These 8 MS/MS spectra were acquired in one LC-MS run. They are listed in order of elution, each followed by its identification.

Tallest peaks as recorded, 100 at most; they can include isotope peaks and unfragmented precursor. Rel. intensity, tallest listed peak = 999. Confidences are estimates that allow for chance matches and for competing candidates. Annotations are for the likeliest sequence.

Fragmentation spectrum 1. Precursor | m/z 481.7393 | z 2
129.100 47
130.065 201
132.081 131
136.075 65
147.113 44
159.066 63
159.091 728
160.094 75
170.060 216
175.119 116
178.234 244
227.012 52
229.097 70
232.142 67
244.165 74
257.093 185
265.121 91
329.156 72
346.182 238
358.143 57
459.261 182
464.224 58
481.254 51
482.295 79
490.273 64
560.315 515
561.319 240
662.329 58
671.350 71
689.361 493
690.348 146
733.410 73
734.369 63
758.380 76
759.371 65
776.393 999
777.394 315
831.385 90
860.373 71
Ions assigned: {"159.091": "imm W", "160.094": "imm W 13C", "175.119": "y1+", "232.142": "y2+", "329.156": "y3-NH3+", "346.182": "y3+", "459.261": "y4+", "560.315": "y5+", "561.319": "y5+ 13C", "671.350": "y6-H2O+", "689.361": "y6+", "758.380": "y7-H2O+", "759.371": "y7-NH3+", "776.393": "y7+", "777.394": "y7+ 13C"}
Likeliest peptide: WSETLNGR
How sure: 99%
Modified residues: none | Precursor mass error: +2.4 ppm | Share of listed intensity explained: 65% | Precursor neutral mass: 961.464 Da

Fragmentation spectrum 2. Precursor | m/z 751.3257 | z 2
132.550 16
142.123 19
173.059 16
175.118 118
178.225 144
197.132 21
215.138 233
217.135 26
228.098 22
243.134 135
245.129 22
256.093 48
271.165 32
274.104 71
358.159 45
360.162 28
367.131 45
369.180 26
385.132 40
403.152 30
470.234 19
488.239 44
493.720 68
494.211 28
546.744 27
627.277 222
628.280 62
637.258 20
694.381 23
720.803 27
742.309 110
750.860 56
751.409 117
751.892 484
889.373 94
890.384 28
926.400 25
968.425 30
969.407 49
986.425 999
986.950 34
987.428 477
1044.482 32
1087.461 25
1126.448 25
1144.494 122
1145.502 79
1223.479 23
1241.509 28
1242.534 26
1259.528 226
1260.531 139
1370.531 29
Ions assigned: {"175.118": "y1+", "215.138": "a2+", "217.135": "internal-PF-CO", "243.134": "b2+", "245.129": "internal-PF", "256.093": "internal-DGT-H2O", "274.104": "internal-DGT", "358.159": "b3+", "493.720": "y8++", "627.277": "y5+", "628.280": "y5+ 13C", "742.309": "y6+", "889.373": "y7+", "890.384": "y7+ 13C", "968.425": "y8-H2O+", "969.407": "y8-NH3+", "986.425": "y8+", "987.428": "y8+ 13C", "1087.461": "y9+", "1144.494": "y10+", "1145.502": "y10+ 13C", "1241.509": "y11-H2O+", "1259.528": "y11+", "1260.531": "y11+ 13C", "1370.531": "y12-H2O+"}
Likeliest peptide: LEDGTPFDSSYDR
How sure: 99%
Modified residues: none | Precursor mass error: -0.0 ppm | Share of listed intensity explained: 71% | Precursor neutral mass: 1500.637 Da

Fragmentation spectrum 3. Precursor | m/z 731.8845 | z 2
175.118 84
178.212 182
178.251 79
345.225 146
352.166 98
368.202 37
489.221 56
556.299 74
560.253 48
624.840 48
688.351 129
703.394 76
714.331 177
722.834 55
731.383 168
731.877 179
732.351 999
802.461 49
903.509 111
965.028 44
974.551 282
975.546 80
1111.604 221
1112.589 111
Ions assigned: {"175.118": "y1+", "345.225": "y3+", "352.166": "b3+", "489.221": "b4+", "556.299": "y11++", "560.253": "b5+", "624.840": "y12++", "703.394": "y7+", "802.461": "y8+", "903.509": "y9+", "974.551": "y10+", "975.546": "y10+ 13C", "1111.604": "y11+"}
Likeliest peptide: DVHHATVGIMGLGR
How sure: 99%
Modified residues: none | Precursor mass error: +2.3 ppm | Share of listed intensity explained: 39% | Precursor neutral mass: 1461.754 Da

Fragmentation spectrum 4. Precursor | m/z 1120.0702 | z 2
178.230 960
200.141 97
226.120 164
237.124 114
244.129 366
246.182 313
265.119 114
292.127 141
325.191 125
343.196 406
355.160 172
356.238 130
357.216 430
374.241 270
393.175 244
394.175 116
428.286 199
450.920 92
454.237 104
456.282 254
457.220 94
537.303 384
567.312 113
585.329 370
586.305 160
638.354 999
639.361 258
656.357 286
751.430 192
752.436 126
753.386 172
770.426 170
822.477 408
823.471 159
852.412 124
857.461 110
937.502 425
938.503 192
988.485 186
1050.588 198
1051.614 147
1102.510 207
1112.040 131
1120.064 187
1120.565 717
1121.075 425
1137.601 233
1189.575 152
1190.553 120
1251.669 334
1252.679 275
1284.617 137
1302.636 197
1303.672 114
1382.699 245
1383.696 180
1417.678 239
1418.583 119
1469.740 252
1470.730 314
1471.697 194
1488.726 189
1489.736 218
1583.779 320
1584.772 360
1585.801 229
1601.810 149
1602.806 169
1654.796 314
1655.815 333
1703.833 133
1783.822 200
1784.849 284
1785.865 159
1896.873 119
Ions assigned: {"226.120": "b2-H2O+", "237.124": "internal-TY-CO", "244.129": "b2+", "246.182": "y2+", "265.119": "internal-TY", "325.191": "b3-H2O+", "343.196": "b3+", "357.216": "y3-NH3+", "374.241": "y3+", "393.175": "internal-TYQ", "394.175": "internal-TYQ 13C", "428.286": "a4+", "456.282": "b4+", "537.303": "y4+", "567.312": "b5-H2O+", "585.329": "b5+", "638.354": "y5+", "639.361": "y5+ 13C", "656.357": "b6+", "751.430": "y6+", "752.436": "y6+ 13C", "753.386": "b7-NH3+", "822.477": "y7+", "937.502": "y8+", "938.503": "y8+ 13C", "988.485": "b9+", "1050.588": "y9+", "1102.510": "b10+", "1120.064": "precursor++", "1137.601": "y10+", "1189.575": "b11+", "1251.669": "y11+", "1252.679": "y11+ 13C", "1284.617": "b12-H2O+", "1302.636": "b12+", "1382.699": "y12+", "1383.696": "y12+ 13C", "1417.678": "b13+", "1469.740": "y13+", "1471.697": "b14-NH3+", "1488.726": "b14+", "1489.736": "b14+ 13C", "1583.779": "y14+", "1584.772": "b15-NH3+", "1601.810": "b15+", "1602.806": "b15+ 13C", "1654.796": "y15+", "1783.822": "y16+"}
Likeliest peptide: KDVLEANSMNSIDAITYQVK
How sure: 99%
Modified residues: none | Precursor mass error: +2.5 ppm | Share of listed intensity explained: 68% | Precursor neutral mass: 2238.126 Da

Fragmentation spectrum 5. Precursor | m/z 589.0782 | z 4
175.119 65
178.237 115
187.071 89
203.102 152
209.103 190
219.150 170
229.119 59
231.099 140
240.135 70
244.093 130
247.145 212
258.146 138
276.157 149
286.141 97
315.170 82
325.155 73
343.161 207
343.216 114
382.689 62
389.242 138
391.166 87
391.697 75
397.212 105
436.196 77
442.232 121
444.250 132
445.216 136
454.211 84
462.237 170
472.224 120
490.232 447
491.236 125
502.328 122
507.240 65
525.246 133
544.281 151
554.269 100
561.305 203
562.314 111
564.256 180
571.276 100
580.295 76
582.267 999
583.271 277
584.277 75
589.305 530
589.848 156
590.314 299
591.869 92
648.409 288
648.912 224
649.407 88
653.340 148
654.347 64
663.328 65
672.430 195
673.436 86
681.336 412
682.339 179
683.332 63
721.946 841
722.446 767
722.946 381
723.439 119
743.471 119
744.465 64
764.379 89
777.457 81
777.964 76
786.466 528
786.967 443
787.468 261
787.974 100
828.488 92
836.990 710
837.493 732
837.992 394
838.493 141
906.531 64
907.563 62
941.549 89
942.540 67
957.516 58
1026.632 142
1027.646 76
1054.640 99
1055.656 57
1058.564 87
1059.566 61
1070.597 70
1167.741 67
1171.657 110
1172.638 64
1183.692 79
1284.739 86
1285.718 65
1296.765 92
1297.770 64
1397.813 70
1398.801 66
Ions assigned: {"203.102": "internal-TE-CO", "209.103": "b2+", "231.099": "internal-TE", "258.146": "y2-H2O+", "276.157": "y2+", "315.170": "internal-SVAG", "382.689": "b9-H2O++", "389.242": "y3+", "391.697": "b9++", "436.196": "b5-H2O+", "454.211": "b5+", "502.328": "y4+", "507.240": "b6-H2O+", "525.246": "b6+", "554.269": "a7+", "561.305": "b17+++", "564.256": "b7-H2O+", "582.267": "b7+", "583.271": "b7+ 13C", "584.277": "b7+ 13C2", "591.869": "y11++", "648.409": "y12++", "648.912": "y12++ 13C", "649.407": "y12++ 13C2", "653.340": "a8+", "654.347": "a8+ 13C", "663.328": "b8-H2O+", "672.430": "y6+", "673.436": "y6+ 13C", "681.336": "b8+", "682.339": "b8+ 13C", "721.946": "y13++", "722.446": "y13++ 13C", "722.946": "y13++ 13C2", "743.471": "y7+", "764.379": "b9-H2O+", "777.457": "y14-H2O++", "777.964": "y14-H2O++ 13C", "786.466": "y14++", "786.967": "y14++ 13C", "787.468": "y14++ 13C2", "787.974": "y14++ 13C3", "828.488": "y15-NH3++", "836.990": "y15++", "837.493": "y15++ 13C", "837.992": "y15++ 13C2", "838.493": "y15++ 13C3", "906.531": "y17-NH3++", "941.549": "y18-H2O++", "1026.632": "y10+"}
Likeliest peptide: AHGSTAGVTEFLRPSVAGLLLEK
How sure: 99%
Modified residues: none | Precursor mass error: +1.5 ppm | Share of listed intensity explained: 66% | Precursor neutral mass: 2352.284 Da

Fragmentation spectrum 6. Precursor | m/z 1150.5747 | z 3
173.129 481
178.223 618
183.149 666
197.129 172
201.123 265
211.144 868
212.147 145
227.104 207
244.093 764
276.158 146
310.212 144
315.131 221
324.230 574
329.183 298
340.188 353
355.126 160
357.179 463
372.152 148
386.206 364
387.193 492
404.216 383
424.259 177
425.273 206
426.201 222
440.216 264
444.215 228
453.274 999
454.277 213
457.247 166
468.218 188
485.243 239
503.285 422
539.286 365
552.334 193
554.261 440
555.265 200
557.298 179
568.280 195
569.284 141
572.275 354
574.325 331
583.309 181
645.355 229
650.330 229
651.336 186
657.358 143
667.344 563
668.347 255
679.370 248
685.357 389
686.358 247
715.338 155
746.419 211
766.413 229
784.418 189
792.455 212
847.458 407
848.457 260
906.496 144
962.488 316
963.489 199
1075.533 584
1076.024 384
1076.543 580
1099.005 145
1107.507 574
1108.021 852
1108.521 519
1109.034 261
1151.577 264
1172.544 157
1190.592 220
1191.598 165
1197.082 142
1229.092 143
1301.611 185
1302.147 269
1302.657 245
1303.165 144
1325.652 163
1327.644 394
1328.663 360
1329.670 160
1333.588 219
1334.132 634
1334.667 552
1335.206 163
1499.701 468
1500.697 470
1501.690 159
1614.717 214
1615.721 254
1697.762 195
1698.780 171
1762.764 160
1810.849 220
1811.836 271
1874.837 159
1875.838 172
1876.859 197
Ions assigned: {"173.129": "a2+", "201.123": "b2+", "244.093": "internal-DAG", "276.158": "y2+", "310.212": "internal-LVP", "315.131": "internal-QDA", "324.230": "internal-PII", "329.183": "b3+", "340.188": "internal-IEP", "357.179": "internal-VQE", "372.152": "internal-QDAG", "386.206": "y3-H2O+", "387.193": "y3-NH3+", "404.216": "y3+", "426.201": "b4-H2O+", "444.215": "b4+", "453.274": "internal-PIIE", "454.277": "internal-PIIE 13C", "503.285": "y4+", "554.261": "b6-H2O+", "555.265": "b6-H2O+ 13C", "557.298": "y5-NH3+", "572.275": "b6+", "574.325": "y5+", "645.355": "y6+", "657.358": "a7+", "667.344": "b7-H2O+", "668.347": "b7-H2O+ 13C", "679.370": "internal-PIIEPE", "685.357": "b7+", "686.358": "b7+ 13C", "715.338": "internal-PEILM(+15.99)D", "746.419": "y7+", "766.413": "b8-H2O+", "784.418": "b8+", "847.458": "y8+", "848.457": "y8+ 13C", "962.488": "y9+", "963.489": "y9+ 13C", "1099.005": "y20-NH3++", "1107.507": "y20++", "1190.592": "y11+", "1191.598": "y11+ 13C", "1302.147": "b24++", "1302.657": "b24++ 13C", "1303.165": "b24++ 13C2", "1327.644": "y12+", "1499.701": "y14+", "1500.697": "y14+ 13C", "1501.690": "y14+ 13C2", "1614.717": "y15+", "1615.721": "y15+ 13C", "1697.762": "y16-CH4SO+", "1698.780": "y16-CH4SO+ 13C", "1810.849": "y17-CH4SO+", "1874.837": "y17+", "1875.838": "y17+ 13C"}
Likeliest peptide: TVQDAGLVPIIEPEILM(+15.99)DGDHDIDTTAAVQEK
How sure: 99%
Modified residues: oxidation on M17 | Precursor mass error: +3.0 ppm | Share of listed intensity explained: 57% | Precursor neutral mass: 3448.702 Da

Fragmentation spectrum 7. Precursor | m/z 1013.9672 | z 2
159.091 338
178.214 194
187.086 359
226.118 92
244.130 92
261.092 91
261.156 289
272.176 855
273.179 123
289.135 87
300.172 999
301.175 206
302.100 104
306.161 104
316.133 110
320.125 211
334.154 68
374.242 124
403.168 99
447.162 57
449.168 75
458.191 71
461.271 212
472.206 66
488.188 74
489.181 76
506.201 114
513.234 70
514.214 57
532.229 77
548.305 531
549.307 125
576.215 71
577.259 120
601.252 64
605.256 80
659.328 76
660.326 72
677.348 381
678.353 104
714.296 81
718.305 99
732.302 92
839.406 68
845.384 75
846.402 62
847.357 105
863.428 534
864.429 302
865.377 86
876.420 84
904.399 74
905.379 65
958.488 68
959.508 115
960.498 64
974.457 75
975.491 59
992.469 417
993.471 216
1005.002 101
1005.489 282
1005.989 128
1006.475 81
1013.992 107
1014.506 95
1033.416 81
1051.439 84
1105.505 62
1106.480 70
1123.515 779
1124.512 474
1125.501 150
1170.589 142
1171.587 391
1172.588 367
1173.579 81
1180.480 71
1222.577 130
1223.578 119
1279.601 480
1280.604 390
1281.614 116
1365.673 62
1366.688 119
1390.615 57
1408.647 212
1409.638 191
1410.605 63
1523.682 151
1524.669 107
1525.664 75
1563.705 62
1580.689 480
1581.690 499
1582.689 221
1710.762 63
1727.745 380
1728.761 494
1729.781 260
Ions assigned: {"159.091": "imm W", "244.130": "y2-NH3+", "261.092": "internal-ME", "261.156": "y2+", "272.176": "a2+", "273.179": "a2+ 13C", "300.172": "b2+", "301.175": "b2+ 13C", "302.100": "internal-GDE", "306.161": "internal-WF-CO", "316.133": "internal-EW", "320.125": "internal-FGD", "334.154": "internal-WF", "374.242": "y3+", "449.168": "internal-FGDE", "461.271": "y4+", "506.201": "internal-WFGD", "548.305": "y5+", "549.307": "y5+ 13C", "576.215": "internal-MEWE", "659.328": "y6-H2O+", "677.348": "y6+", "678.353": "y6+ 13C", "846.402": "y7-NH3+", "863.428": "y7+", "864.429": "y7+ 13C", "974.457": "y8-H2O+", "992.469": "y8+", "993.471": "y8+ 13C", "1105.505": "y9-H2O+", "1106.480": "y9-NH3+", "1123.515": "y9+", "1124.512": "y9+ 13C", "1222.577": "y10+", "1223.578": "y10+ 13C", "1279.601": "y11+", "1280.604": "y11+ 13C", "1281.614": "y11+ 13C2", "1390.615": "y12-H2O+", "1408.647": "y12+", "1523.682": "y13+", "1580.689": "y14+", "1581.690": "y14+ 13C", "1582.689": "y14+ 13C2", "1727.745": "y15+", "1728.761": "y15+ 13C"}
Likeliest peptide: LWFGDEGVMEWESSLNK
How sure: 99%
Modified residues: none | Precursor mass error: +2.8 ppm | Share of listed intensity explained: 67% | Precursor neutral mass: 2025.920 Da

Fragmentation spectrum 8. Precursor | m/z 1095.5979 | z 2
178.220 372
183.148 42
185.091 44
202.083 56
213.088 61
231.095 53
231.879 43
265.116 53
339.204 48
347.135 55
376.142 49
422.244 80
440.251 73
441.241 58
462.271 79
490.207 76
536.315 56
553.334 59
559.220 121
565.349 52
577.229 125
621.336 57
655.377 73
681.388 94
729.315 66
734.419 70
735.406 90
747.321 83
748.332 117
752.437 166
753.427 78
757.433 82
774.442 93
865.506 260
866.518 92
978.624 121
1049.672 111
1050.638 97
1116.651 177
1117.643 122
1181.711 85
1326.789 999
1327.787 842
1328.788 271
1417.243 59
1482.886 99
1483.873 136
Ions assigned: {"213.088": "b2-H2O+", "231.095": "b2+", "339.204": "internal-PIGA", "440.251": "internal-PIGAT", "462.271": "y4+", "553.334": "internal-PIGATI", "577.229": "b5-H2O+", "655.377": "y13-NH3++", "747.321": "b7-H2O+", "757.433": "y7-NH3+", "774.442": "y7+", "1116.651": "y11+", "1326.789": "y13+", "1327.787": "y13+ 13C", "1328.788": "y13+ 13C2", "1482.886": "y15+"}
Likeliest peptide: ETYNSLGVPIGATIQAILAMK
How sure: 90%
Modified residues: none | Precursor mass error: +2.1 ppm | Share of listed intensity explained: 52% | Precursor neutral mass: 2189.181 Da

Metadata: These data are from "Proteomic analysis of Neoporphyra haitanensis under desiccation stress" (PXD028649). Source organism: Pyropia haitanensis. Freeze-dried thalli lysed in SDT buffer, acetone-precipitated, trypsin-digested, desalted; peptides fractionated and analysed by nano-LC (Easy-nLC 1200, PepMap C18) MS/MS on an Orbitrap Fusion Lumos; label-free quantification. Recorded for this sample: material: thalli; treatment: desiccation to 5% relative water content. For digestion, trypsin was used. Measured on Orbitrap Fusion Lumos (HCD).